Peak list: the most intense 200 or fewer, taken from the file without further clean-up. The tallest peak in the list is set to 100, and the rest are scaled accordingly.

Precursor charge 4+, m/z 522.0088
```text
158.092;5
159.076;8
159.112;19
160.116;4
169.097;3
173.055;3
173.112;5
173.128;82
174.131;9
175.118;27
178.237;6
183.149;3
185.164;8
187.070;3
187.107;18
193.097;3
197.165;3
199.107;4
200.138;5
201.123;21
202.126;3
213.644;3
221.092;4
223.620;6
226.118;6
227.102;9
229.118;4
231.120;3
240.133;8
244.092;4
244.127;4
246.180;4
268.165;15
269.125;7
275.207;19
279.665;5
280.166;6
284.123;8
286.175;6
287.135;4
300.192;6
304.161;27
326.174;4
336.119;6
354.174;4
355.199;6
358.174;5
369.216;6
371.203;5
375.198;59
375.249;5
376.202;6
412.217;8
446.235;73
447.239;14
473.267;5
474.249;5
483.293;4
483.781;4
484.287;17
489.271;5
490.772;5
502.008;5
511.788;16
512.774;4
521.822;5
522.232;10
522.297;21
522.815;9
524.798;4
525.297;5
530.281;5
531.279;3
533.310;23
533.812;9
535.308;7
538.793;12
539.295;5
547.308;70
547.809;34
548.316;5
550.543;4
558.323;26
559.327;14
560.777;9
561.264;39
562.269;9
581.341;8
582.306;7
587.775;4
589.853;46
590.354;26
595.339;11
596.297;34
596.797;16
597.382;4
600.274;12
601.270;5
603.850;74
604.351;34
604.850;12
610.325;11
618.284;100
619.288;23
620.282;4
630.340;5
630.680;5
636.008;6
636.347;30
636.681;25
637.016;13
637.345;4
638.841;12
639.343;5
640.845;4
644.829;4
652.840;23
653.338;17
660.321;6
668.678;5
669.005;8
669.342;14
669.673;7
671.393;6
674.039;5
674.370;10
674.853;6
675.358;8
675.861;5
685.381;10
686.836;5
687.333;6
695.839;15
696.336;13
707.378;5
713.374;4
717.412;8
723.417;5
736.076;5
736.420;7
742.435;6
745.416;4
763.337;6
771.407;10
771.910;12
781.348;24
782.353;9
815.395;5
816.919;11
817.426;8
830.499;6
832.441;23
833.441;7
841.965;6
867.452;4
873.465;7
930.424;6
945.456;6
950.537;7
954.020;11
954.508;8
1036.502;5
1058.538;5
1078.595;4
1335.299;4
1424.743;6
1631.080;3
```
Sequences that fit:
* KQNLLAS[Phospho]REALYGDAAER 0.99
PTMs: phosphorylation on S7
Molecular formula: C85H142N27O32P
Precursor mass error: +0.4 ppm
Intensity explained: 47%
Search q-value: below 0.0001
From protein: Voltage-dependent P/Q-type calcium channel subunit alpha-1A (Cacna1a, P97445)
Protein's organism: Mus musculus
Observed mass: 2084.006 Da
Residues whose order the peaks leave open: K1-N3, L5-E9
Peak annotations:
  158.092 y1-NH3
  159.076 internal DA-CO
  173.055 internal GD
  175.118 y1
  187.070 internal DA
  193.097 internal YG-CO
  221.092 internal YG
  223.620 y4^2
  240.133 b2-NH3
  244.092 internal GDA
  287.135 y2-NH3
  304.161 y2
  336.119 internal YGD
  354.174 b3-NH3
  358.174 y3-NH3
  369.216 b7-H3PO4^2
  371.203 b3
  375.198 y3
  376.202 y3+i
  446.235 y4
  447.239 y4+i
  484.287 b4
  511.788 b9-H3PO4^2
  547.308 b10-H3PO4^2
  547.809 b10-H3PO4^2+i
  548.316 b10-H3PO4^2+2i
  560.777 b9^2
  561.264 y5
  562.269 y5+i
  596.297 b10^2
  596.797 b10^2+i
  600.274 y6-H2O
  603.850 b11-H3PO4^2
  604.351 b11-H3PO4^2+i
  604.850 b11-H3PO4^2+2i
  618.284 y6
  619.288 y6+i
  652.840 b11^2
  653.338 b11^2+i
  660.321 y12-H3PO4^2
  685.381 b12-H3PO4^2
  695.839 y13-H3PO4^2
  696.336 y13-H3PO4^2+i
  763.337 y7-H2O
  771.407 b14-H3PO4^2
  771.910 b14-H3PO4^2+i
  781.348 y7
  782.353 y7+i

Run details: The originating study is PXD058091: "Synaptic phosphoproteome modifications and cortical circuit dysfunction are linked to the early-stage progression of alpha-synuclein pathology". Sample source (organism): Mus musculus. Cortex homogenized in ammonium bicarbonate with inhibitors, acetone precipitated, reduced/alkylated (iodoethanol), barocycler trypsin digestion, C18 desalting, PolyMAC phosphopeptide enrichment; nanoLC C18 160-min gradient, Orbitrap Fusion Lumos DDA HCD. Sample details: strain: C57; material: sensorimotor cortex homogenate; treatment: alpha-synuclein preformed fibrils; time: 3 months post-injection; extract: phosphopeptide enrichment (PolyMAC). Peptides were produced with trypsin as the protease. The measurements used Orbitrap Fusion Lumos as the mass spectrometer and HCD for fragmentation.